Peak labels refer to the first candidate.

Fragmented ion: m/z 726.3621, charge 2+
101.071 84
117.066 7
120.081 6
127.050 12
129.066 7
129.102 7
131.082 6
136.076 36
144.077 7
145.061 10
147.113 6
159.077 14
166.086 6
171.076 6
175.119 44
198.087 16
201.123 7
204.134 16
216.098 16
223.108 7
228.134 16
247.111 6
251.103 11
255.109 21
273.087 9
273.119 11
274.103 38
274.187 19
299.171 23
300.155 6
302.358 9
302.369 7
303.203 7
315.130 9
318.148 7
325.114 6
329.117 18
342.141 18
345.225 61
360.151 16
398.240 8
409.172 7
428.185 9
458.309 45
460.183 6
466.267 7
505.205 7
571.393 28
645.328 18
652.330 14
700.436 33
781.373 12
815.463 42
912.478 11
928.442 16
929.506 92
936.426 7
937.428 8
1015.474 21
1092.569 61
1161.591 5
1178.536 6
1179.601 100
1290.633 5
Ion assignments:
imm. Q: 101.071
a2: 117.066
b2-H2O: 127.050
imm. Y: 136.076
b2: 145.061
y1: 175.119
internal SQ-H2O: 198.087
internal SQ: 216.098
internal SY-CO: 223.108
internal SY: 251.103
b3-H2O: 255.109
b3: 273.119
y2: 274.187
b4-H2O: 342.141
y3: 345.225
b4: 360.151
y4: 458.309
b5-H2O: 505.205
y5: 571.393
y11-H2O^2+: 645.328
y6: 700.436
y7: 815.463
y8-NH3: 912.478
y8: 929.506
y9: 1092.569
y10-H2O: 1161.591
b11: 1178.536
y10: 1179.601
y11-NH3: 1290.633
Ranking:
* GSQSYNDEIIAVR (high, 99%)
Modifications: none | Molecular formula: C61H98N18O23 | Error: +3.0 ppm | Explained intensity: 70% | Backbone bonds with an ion: 11 of 12 | Neutral mass: 1450.710 Da | Specificity: one end was not made by the enzyme

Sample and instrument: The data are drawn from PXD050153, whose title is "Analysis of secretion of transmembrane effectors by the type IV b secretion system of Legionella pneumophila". The sample was prepared from Legionella pneumophila. Digestion enzyme: trypsin. Fragmentation: HCD; instrument: Q Exactive.